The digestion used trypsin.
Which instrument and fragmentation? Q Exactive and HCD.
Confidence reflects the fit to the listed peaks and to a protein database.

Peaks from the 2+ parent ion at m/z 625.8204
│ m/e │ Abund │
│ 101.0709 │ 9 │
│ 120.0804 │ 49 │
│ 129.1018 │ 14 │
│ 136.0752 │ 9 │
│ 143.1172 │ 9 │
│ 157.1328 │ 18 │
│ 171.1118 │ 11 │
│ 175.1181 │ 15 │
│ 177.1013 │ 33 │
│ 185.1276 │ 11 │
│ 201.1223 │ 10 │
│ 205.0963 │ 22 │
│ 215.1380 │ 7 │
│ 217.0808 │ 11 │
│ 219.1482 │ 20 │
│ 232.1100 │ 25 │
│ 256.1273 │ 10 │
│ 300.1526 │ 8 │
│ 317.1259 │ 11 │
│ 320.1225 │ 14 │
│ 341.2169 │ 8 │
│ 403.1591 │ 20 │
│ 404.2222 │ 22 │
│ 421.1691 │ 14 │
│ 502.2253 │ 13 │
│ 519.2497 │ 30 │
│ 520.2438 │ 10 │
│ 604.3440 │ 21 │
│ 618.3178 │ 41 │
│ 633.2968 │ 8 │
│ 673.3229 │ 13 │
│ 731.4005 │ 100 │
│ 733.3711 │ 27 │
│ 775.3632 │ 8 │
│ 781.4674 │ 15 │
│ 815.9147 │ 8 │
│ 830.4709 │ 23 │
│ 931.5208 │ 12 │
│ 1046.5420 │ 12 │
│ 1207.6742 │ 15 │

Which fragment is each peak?
Imm-F 120.0804; y1+ 175.1181; a2+ 177.1013; internal TV 201.1223; b2+ 205.0963; internal DT 217.0808; b3+ 320.1225; b4-H2O+ 403.1591; y4+ 404.2222; b4+ 421.1691; b5-H2O+ 502.2253; y5+ 519.2497; y6+ 618.3178; y7+ 731.4005; y8+ 830.4709; y9+ 931.5208; y10+ 1046.5420

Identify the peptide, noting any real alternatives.
GFDTVLVDTAGR
Confidence: secure
Other contenders: -

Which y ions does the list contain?
y1, y4, y5, y6, y7, y8, y9 and y10.

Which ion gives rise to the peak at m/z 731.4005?
The peak at m/z 731.4005 comes from y7+, that is, the last 7 residues (LVDTAGR), charge 1+.

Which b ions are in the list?
b2, b3 and b4.

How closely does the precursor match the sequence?
The m/z should be 625.8224 in theory, so the error is -3.2 ppm.